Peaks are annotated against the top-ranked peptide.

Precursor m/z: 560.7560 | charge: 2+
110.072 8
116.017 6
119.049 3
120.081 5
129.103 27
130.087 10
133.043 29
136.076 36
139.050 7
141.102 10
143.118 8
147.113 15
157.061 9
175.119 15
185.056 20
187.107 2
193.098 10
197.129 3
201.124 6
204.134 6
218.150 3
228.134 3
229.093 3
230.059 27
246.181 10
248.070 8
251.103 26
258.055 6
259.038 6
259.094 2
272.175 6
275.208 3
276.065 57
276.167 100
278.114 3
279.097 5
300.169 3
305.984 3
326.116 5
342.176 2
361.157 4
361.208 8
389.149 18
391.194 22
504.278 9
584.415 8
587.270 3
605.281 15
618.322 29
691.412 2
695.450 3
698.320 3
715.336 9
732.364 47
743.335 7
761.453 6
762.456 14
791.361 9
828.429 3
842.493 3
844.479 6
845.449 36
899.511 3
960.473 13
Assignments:
175.119: y1 +R
276.167: y2 +T
391.194: y3 +D
504.278: y4 +I
618.322: y5 +N
732.364: y6 +N
845.449: y7 +L
960.473: y8 +D
276.065: b2 +C[Carbamidomethyl]D
389.149: b3 +L
715.336: y6-17
828.429: y7-17
258.055: b2-18
133.043: a1
248.070: a2
361.157: a3
228.134: internal LN
229.093: internal NN
342.176: internal LNN
Leading candidate: C[Carbamidomethyl]DLNNIDTR [confident, 99%]
Chemical formula: C43H73N15O18S | Calculated mass: 1119.4979 Da | Bond coverage: 8 of 8 | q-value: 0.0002 | Species: Clostridioides difficile | Order not shown by the fragments: none

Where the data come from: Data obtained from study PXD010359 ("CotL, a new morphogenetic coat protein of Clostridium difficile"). The sample originates from Clostridioides difficile 630. Sample details: strain: 630; material: spores; extract: total spore proteins, urea 8 M. Enzyme: trypsin. Measured on Q Exactive HF (HCD).